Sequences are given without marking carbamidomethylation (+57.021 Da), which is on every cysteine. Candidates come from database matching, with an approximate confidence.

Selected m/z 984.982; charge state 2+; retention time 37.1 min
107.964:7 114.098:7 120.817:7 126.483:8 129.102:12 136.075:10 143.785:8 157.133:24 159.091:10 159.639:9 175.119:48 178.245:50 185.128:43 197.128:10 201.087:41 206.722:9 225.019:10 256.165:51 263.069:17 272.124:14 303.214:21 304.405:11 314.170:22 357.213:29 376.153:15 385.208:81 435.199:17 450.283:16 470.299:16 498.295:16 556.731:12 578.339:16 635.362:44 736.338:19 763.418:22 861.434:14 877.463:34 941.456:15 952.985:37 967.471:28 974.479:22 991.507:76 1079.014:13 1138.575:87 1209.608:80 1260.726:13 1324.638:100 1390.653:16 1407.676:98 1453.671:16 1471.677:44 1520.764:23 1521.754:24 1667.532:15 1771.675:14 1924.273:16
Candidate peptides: {"LAAEIM(ox)DAFNNQGGAFKR": "99%"}
Modifications: oxidation on M6
Theoretical neutral mass: 1967.9523 Da
Bonds covered: 15 of 17
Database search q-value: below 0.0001
Explained peaks: 157.133: a2, 175.119: y1, 185.128: b2, 201.087: internal AE, 256.165: b3, 263.069: internal M(ox)D, 272.124: internal AAE, 303.214: y2, 314.170: internal AEI, 357.213: a4, 376.153: internal IM(ox)D, 385.208: b4, 450.283: y3, 470.299: a5, 498.295: b5, 578.339: y5, 635.362: y6, 736.338: y13 2+, 763.418: y7, 877.463: y8, 952.985: precursor-CH4SO 2+, 974.479: y9-NH3, 991.507: y9, 1138.575: y10, 1209.608: y11, 1324.638: y12, 1407.676: y13-CH4SO, 1453.671: y13-H2O, 1471.677: y13, 1520.764: y14-CH4SO

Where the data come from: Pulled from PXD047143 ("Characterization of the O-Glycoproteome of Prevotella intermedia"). Source species: Prevotella intermedia ATCC 25611 = DSM 20706. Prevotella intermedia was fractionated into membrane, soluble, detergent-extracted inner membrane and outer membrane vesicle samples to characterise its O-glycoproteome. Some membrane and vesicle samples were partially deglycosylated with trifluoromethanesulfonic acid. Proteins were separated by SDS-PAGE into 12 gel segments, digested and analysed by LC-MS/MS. Experimental condition: strain: ATCC 25611. Cleaved with trypsin. Data acquired on Orbitrap Fusion Lumos.